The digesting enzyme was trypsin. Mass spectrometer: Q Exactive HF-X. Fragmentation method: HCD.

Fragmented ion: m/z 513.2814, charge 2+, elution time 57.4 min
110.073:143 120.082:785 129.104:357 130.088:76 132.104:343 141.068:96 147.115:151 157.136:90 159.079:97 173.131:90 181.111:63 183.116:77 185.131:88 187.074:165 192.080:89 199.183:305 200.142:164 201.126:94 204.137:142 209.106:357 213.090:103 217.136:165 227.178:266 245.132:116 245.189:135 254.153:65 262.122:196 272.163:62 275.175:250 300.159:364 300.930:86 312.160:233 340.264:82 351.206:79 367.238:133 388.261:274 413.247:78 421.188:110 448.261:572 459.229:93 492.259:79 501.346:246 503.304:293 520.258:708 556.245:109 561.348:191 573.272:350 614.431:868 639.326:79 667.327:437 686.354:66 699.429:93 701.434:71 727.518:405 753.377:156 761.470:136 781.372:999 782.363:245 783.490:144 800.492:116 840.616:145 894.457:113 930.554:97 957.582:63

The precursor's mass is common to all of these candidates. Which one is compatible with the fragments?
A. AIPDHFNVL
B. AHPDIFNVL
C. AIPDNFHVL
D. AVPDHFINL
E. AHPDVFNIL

Answer: E

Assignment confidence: firm
Interpreted peaks: imm(H) = 110.07, imm(F) = 120.08, y1 = 132.10, a2 = 181.11, b2 = 209.11, y2-18 = 227.18, y2 = 245.19, internal-PDV = 312.16, b4 = 421.19, internal-PDVF = 459.23, a5 = 492.26, b5 = 520.26, internal-PDVFN = 573.27, b6 = 667.33, a7 = 753.38, b7 = 781.37, b8 = 894.46